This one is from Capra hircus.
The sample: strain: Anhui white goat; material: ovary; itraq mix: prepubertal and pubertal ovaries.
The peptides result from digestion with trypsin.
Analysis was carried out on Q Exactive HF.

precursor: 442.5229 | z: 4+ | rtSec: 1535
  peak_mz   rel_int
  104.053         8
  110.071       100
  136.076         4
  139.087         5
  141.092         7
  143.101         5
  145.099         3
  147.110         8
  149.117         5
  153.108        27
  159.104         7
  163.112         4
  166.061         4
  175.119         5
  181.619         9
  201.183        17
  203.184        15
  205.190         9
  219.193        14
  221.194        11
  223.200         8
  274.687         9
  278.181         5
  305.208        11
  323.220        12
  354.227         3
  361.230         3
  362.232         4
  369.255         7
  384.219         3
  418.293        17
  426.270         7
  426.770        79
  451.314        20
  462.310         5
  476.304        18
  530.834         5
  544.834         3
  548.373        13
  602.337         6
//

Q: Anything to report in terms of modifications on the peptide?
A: Yes. On the peptide: an iTRAQ 8-plex tag on the N-terminus, an iTRAQ 8-plex tag on K1 and an iTRAQ 8-plex tag on K7.

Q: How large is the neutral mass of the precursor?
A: 1766.062 Da, from (m/z − 1.00728) × 4.

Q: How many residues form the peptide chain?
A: Residues: 7.

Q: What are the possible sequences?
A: [iTRAQ8plex]-K[iTRAQ8plex]DVHMPK[iTRAQ8plex] (high, 99%)

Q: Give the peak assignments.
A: 104.053 imm(M) | 110.071 imm(H) | 274.687 y2 2+ | 305.208 intact tag | 369.255 b1 2+ | 426.770 b2 2+ | 451.314 y1 | 476.304 b3 2+ | 544.834 b4 2+

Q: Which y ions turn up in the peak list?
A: y1 and y2.